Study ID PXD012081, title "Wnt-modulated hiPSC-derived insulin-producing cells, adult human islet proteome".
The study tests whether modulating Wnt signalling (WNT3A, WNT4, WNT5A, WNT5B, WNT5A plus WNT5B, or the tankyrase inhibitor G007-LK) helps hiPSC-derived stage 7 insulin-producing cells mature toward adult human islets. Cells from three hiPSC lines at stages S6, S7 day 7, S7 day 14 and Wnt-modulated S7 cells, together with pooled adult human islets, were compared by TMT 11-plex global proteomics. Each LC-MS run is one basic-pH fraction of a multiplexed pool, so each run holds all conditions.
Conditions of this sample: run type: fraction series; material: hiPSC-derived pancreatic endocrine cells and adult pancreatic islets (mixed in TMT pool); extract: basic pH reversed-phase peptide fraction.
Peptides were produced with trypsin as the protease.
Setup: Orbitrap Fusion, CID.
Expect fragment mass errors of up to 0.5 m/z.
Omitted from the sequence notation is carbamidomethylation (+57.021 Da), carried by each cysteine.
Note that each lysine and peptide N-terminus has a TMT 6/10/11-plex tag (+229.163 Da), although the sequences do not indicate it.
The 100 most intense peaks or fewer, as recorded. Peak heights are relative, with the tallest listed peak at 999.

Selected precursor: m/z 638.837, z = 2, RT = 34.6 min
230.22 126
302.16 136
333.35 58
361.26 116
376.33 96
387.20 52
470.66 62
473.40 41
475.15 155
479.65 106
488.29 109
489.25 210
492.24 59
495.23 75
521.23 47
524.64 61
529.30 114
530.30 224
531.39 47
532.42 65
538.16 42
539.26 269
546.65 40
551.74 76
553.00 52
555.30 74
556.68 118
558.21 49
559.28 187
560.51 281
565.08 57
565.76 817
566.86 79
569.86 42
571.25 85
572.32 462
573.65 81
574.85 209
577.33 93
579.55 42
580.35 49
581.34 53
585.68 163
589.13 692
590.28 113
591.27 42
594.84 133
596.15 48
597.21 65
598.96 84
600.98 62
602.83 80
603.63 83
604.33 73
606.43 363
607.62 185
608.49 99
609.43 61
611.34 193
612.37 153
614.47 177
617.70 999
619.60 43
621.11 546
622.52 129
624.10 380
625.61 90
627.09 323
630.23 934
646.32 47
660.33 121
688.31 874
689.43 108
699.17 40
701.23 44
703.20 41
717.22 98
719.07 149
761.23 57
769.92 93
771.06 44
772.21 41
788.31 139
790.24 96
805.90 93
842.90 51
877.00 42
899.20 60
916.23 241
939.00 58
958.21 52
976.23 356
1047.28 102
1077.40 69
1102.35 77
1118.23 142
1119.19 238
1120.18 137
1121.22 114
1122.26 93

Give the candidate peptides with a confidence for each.
MQAQPPGYR 0.99

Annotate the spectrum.
492.24 = y4 | 589.13 = y5 | 717.22 = y6 | 788.31 = y7 | 916.23 = y8 | 361.26 = b1 | 489.25 = b2 | 688.31 = b4 | 475.15 = y4-NH3 | 590.28 = y5 isotope | 689.43 = b4 isotope

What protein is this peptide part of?
Lysosomal acid phosphatase (ACP2, P11117), residues 406 to 414.

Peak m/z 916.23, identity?
m/z 916.23 is identified as y8, representing the last 8 residues (QAQPPGYR), charge 1+.

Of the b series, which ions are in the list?
b1, b2 and b4.

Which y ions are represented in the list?
y4, y5, y6, y7 and y8.